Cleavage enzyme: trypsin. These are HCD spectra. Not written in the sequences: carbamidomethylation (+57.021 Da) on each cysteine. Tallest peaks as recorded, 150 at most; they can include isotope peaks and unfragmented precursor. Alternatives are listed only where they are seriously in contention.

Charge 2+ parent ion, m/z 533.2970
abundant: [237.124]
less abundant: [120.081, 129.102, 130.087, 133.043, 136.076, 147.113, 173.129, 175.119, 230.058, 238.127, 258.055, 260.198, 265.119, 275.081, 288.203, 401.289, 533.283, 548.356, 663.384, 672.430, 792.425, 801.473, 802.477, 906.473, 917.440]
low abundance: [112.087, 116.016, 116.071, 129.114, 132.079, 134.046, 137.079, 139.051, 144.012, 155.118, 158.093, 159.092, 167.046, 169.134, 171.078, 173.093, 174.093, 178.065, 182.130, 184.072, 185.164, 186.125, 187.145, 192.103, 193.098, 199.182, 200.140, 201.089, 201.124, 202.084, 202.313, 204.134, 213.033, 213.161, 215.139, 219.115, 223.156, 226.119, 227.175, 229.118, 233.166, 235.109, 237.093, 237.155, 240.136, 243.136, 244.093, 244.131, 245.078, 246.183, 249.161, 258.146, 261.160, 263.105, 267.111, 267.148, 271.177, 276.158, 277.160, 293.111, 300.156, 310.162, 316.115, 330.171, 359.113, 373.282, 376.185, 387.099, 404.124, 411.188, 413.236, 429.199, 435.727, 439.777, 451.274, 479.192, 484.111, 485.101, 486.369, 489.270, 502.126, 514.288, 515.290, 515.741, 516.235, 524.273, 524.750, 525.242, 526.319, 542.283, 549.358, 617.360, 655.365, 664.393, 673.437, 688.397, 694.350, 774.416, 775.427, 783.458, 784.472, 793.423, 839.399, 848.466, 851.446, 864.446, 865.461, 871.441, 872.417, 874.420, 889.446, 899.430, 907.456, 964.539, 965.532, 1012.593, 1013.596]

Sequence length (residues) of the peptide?
9 residues.

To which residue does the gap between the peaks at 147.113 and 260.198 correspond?
The separation is 113.085, consistent with leucine or isoleucine (L/I) at residue mass 113.084.

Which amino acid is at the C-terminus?
Residue: lysine (K).

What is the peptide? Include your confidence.
TYEGELLIK
Assignment confidence: 99%

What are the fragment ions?
129.102 -> y1-H2O | 130.087 -> y1-NH3 | 136.076 -> Imm-Y | 137.079 -> Imm-Y 13C | 147.113 -> y1 | 237.124 -> a2 | 238.127 -> a2 13C | 260.198 -> y2 | 265.119 -> b2 | 300.156 -> int. GEL | 316.115 -> int. EGE | 373.282 -> y3 | 429.199 -> int. EGEL | 486.369 -> y4 | 672.430 -> y6 | 673.437 -> y6 13C | 783.458 -> y7-H2O | 801.473 -> y7 | 802.477 -> y7 13C | 964.539 -> y8